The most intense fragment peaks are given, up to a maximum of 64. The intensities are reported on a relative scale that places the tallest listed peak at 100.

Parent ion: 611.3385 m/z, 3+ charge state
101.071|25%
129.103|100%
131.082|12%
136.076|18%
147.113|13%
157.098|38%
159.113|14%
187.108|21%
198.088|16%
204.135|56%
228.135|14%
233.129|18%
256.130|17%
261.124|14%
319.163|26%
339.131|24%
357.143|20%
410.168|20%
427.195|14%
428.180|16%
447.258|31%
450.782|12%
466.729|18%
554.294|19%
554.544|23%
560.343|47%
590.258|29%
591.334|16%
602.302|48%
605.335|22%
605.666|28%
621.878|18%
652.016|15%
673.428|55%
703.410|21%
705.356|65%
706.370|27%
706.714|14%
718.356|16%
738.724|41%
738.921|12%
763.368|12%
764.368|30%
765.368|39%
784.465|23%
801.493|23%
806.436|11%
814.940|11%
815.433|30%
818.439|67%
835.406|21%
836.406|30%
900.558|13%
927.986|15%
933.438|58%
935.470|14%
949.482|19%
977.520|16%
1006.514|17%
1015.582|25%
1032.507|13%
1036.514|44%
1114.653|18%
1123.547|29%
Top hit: QSGT(-18.01)AYKVDVQLLKDGK, low; QS(-18.01)GTAYKVDVQLLKDGK, very low
The fragments leave the site open.
Precursor neutral mass: 1830.994 Da
Fragment annotation (best match): 129.103 y1-H2O+, 204.135 y2+, 673.428 y6+, 560.343 y5+, 447.258 y4+, 590.258 b6+, 605.666 prec-NH3+++, 319.163 y3+, 1015.582 y9+, 101.071 a1+, 339.131 b4-NH3+, 784.465 y7-NH3+, 801.493 y7+, 605.335 prec-H2O+++, 187.108 y2-NH3+, 703.410 y12++, 410.168 b5-NH3+, 1114.653 y10+, 466.729 b9++, 621.878 y11++, 136.076 immonium Y, 198.088 b2-H2O+, 718.356 b7+, 228.135 int. VQ, 427.195 b5+, 900.558 y8+, 147.113 y1+, 450.782 y8++, 738.921 y13++, 814.940 b15++

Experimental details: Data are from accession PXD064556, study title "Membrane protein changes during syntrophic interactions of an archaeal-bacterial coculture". Species in the dataset: Nitratidesulfovibrio vulgaris str. Hildenborough and Methanococcus maripaludis S2. Experimental condition: material: whole cells; medium: CCMA medium, anaerobic, 37 °C; time: stationary phase. Proteins were subjected to digestion with trypsin. Instrument used: Orbitrap Exploris 480. Fragmentation used: HCD.